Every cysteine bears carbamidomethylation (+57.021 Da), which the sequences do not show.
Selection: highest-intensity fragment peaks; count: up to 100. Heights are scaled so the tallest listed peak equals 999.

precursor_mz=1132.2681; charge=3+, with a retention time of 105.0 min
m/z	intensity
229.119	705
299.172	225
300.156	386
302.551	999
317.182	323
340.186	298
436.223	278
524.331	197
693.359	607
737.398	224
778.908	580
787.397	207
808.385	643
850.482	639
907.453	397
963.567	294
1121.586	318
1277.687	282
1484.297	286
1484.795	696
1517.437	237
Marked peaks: y4 (436.223) | y7 +SGI (693.359) | y8 +D (808.385) | y9 +V (907.453) | y11 +TI (1121.586) | y27 2+ (1484.297) | b2 +LD (229.119) | b3 +A (300.156) | b11 (1277.687) | PEL internal (340.186) | PELFIH internal (737.398) | y27 2+ isotope (1484.795)
Top hit: LDAQPELFIHIIPDKTNNTLTIVDSGIGMTK [0.90]
Formula: C151H248N38O48S; Monoisotopic mass: 3393.7854 Da; Precursor mass error: -0.9 ppm; Backbone bonds with an ion: 9 of 30; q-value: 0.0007; Neutral mass: 3393.782 Da; Residues the ladder does not order: L1-D2, P5-I11, I12-L20, T21-I22, S25-I27, G28-K31

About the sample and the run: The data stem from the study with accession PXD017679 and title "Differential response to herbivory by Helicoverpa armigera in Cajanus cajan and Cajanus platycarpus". Sample organism: Cajanus cajan. The sample: material: leaf. Cleaved with trypsin. Data acquired on Q Exactive HF.